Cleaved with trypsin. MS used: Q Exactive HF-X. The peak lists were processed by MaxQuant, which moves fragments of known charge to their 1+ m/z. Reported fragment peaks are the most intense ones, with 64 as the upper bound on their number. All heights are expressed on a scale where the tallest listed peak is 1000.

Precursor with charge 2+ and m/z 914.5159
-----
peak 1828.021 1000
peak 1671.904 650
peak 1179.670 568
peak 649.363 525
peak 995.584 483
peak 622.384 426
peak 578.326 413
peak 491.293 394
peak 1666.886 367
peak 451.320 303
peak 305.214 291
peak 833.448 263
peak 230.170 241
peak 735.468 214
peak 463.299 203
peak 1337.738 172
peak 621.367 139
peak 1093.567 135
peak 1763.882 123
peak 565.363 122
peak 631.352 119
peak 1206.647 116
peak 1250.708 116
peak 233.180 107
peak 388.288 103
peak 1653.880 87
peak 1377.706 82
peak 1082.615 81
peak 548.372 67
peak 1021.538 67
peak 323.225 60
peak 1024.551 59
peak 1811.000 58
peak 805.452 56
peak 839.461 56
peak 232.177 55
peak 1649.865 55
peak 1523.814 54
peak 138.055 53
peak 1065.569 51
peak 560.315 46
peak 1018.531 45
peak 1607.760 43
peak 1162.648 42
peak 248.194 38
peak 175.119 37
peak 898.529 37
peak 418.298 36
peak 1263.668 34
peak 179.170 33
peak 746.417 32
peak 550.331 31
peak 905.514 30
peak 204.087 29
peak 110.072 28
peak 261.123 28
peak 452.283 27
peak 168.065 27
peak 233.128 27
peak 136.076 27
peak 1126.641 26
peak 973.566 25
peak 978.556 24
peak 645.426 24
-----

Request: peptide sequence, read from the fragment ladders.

Precursor m/z 914.5159, charge 2+, neutral mass 1827.017 Da.

Beginning at water plus a proton (19.018), read the y ions from the C-terminus:
y1 451.320: +432.302 = K(+304.21)
y2 565.363: +114.043 = N
y3 622.384: +57.021 = G
y4 735.468: +113.084 = L/I
y5 898.529: +163.061 = Y
y6 995.584: +97.055 = P
y7 1082.615: +87.031 = S
y8 1179.670: +97.055 = P
y9 1250.708: +71.038 = A
y10 1337.738: +87.030 = S
Delta mass, final y ion to intact peptide (MH+): 490.29 = W with the terminal +304.21

Here is the b series, read from the N-terminus and starting from a proton (1.007):
b1 491.293: +490.286 = W with the terminal +304.21
b2 578.326: +87.033 = S
b3 649.363: +71.037 = A
b4 746.417: +97.054 = P
b5 833.448: +87.031 = S
b7 1093.567: +260.119 = a gap, perhaps L/I + M(+15.99), or P + Y
b8 1206.647: +113.080 = L/I
b9 1263.668: +57.021 = G
b10 1377.706: +114.038 = N
Interval from the last b ion to the full peptide (MH+ less H2O): 432.31 = K(+304.21)

(+304.21)-WSAPSPYLGNK(+304.21) is the matched peptide, and its calculated mass is 1827.018 Da. Caveat: nothing in these steps tells L from I.

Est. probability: 0.99
Peak annotations: 451.320 y(1), 565.363 y(2), 622.384 y(3), 735.468 y(4), 898.529 y(5), 995.584 y(6), 1082.615 y(7), 1179.670 y(8), 1250.708 y(9), 1337.738 y(10), 491.293 b(1), 578.326 b(2), 649.363 b(3), 746.417 b(4), 833.448 b(5), 1093.567 b(7), 1206.647 b(8), 1263.668 b(9), 1377.706 b(10), 978.556 y(6)-17, 1162.648 y(8)-17, 560.315 b(2)-18, 631.352 b(3)-18, 463.299 a(1), 550.331 a(2), 621.367 a(3), 805.452 a(5), 1065.569 a(7), 905.514 precursor-18^2, 1828.021 precursor, 233.128 PY-28 internal, 261.123 PY internal, 136.076 immonium Y, 305.214 intact tag